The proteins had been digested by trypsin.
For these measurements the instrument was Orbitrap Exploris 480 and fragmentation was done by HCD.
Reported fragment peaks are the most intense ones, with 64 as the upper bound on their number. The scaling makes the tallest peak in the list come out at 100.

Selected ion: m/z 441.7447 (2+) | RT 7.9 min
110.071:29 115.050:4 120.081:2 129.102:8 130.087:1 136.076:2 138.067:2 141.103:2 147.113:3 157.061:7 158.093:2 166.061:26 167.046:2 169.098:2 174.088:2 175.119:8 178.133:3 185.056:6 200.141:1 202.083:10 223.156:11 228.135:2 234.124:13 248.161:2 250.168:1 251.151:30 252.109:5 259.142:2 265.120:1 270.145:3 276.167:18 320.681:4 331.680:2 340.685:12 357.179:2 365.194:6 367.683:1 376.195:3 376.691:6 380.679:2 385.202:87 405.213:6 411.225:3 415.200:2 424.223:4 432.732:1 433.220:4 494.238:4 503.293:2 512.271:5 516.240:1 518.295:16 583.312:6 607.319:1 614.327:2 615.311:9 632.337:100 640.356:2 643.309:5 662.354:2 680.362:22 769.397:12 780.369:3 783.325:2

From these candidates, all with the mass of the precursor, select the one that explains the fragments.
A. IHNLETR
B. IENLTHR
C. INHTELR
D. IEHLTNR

Choose A, IHNLETR.

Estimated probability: 99%
What each peak is:
175.12,y1
276.17,y2
405.21,y3
518.30,y4
632.34,y5
769.40,y6
385.20,y6++
251.15,b2
365.19,b3
607.32,b5
158.09,y1-NH3
259.14,y2-NH3
614.33,y5-H2O
615.31,y5-NH3
376.20,y6-H2O++
376.69,y6-NH3++
223.16,a2
200.14,internal NL-CO
228.14,internal NL
252.11,internal HN
357.18,internal NLE
494.24,internal HNLE
110.07,imm H
Probably co-isolated: SNPATYTK, 2+, precursor 441.22. Ions: y1 147.11, b2 202.08, y2 248.16, y3 411.23, y4 512.27, y5 583.31, y6 680.36